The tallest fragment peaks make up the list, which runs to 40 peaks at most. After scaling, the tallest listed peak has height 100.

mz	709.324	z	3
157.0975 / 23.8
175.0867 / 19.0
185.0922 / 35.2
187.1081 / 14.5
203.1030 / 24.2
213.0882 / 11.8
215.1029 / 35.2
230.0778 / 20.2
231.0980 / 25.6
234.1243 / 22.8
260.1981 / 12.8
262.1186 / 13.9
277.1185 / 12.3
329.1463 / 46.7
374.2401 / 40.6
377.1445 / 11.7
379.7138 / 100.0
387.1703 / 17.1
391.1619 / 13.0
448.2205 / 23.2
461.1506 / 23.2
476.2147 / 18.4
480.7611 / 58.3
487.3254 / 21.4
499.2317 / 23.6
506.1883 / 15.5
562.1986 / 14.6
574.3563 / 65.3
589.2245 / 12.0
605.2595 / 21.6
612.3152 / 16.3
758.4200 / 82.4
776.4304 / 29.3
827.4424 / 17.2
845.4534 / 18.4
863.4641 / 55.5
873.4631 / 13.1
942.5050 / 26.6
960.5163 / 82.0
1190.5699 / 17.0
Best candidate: VDNFETTEDDPSW[Oxidation]SINIK
Certainty: 0.90
Alternative assignments: none close
Modified residues: oxidation on W13
Elemental formula: C92H136N22O36
Bond coverage: 12 of 17
Protein: Vitellogenin (RvY_01073-1, A0A1D1UL42)
Residues: 150-167
Species: Ramazzottius varieornatus
Ions assigned:
260.1981,y2+
374.2401,y3+
487.3254,y4+
574.3563,y5+
776.4304,y6+
863.4641,y7+
960.5163,y8+
480.7611,y8++
1190.5699,y10+
215.1029,b2+
329.1463,b3+
476.2147,b4+
605.2595,b5+
758.4200,y6-H2O+
379.7138,y6-H2O++
845.4534,y7-H2O+
942.5050,y8-H2O+
187.1081,a2+
448.2205,a4+
157.0975,int PS-CO
185.0922,int PS
203.1030,int TT
213.0882,int DP
230.0778,int DN
231.0980,int ET
234.1243,int NF-CO
262.1186,int NF
277.1185,int FE
377.1445,int DNF
391.1619,int NFE
461.1506,int TEDD
506.1883,int DNFE

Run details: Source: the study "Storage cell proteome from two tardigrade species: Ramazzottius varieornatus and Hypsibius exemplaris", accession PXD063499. Species listed for the study: Ramazzottius varieornatus and Hypsibius exemplaris. The sample: material: storage cells; treatment: starved 48 h. Protein cleavage by trypsin. Instrument = Orbitrap Exploris 480; fragmentation = HCD.